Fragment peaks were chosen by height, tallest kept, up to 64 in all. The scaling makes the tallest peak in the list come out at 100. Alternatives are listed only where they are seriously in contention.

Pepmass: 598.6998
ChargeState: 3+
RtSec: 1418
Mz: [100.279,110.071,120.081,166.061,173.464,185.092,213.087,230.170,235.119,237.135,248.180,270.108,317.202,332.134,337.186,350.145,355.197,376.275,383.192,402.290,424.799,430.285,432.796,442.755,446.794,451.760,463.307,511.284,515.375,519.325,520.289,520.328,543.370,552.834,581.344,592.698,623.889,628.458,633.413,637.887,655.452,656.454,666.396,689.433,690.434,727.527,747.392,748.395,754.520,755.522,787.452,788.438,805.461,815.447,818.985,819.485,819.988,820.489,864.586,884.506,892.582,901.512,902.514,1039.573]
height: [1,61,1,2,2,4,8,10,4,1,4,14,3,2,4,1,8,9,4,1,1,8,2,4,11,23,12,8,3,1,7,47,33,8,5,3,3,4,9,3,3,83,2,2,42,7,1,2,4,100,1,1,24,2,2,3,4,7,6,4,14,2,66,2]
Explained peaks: 755.522: b5, 656.454: b4, 902.514: y7, 110.071: imm. H, 520.328: y3, 690.434: y5, 543.370: b3, 805.461: y6, 451.760: y7++, 892.582: b6, 270.108: int PDG, 463.307: y2, 446.794: b6++, 230.170: cleaved tag, 376.275: y1, 633.413: y4, 511.284: y8-H2O++, 552.834: b8++, 430.285: b2, 213.087: int PD, 520.289: y8++, 727.527: a5, 864.586: a6, 581.344: b9++, 383.192: int PDGL, 884.506: y7-H2O, 235.119: int HP, 185.092: int PD-CO, 442.755: y7-H2O++, 628.458: a4, 317.202: b1, 637.887: b10++, 592.698: parent-H2O+++, 515.375: a3, 1039.573: y8, 666.396: b11++, 788.438: y6-NH3, 402.290: a2, 787.452: y6-H2O, 350.145: int HPD, 237.135: int VH
Sequence: (+229.16)-SLLLVHPDGLGSK(+229.16)
P(correct): 99%
Alternatives: none close
Mods: a TMT 6/10/11-plex tag on the N-terminus and a TMT 6/10/11-plex tag on K13 | Elemental formula: C76[13C]8H142N18[15N]2O22 | Precursor error: -2.3 ppm | Matched intensity: 91% | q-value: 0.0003 | Protein match: Putative thiamin pyrophosphate binding protein (CTHT_0021400, G0S3I7) | Species: Chaetomium thermophilum | Order not fixed by the main ion series: none

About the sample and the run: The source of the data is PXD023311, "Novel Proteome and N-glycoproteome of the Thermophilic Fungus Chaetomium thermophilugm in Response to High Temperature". The sample was sourced from Thermochaetoides thermophila. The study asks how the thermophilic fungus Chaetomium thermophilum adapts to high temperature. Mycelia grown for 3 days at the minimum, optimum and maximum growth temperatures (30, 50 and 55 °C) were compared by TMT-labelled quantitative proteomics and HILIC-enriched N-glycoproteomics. Cleavage enzyme: trypsin. The mass spectrometer used was Q Exactive Plus, with HCD as the fragmentation method.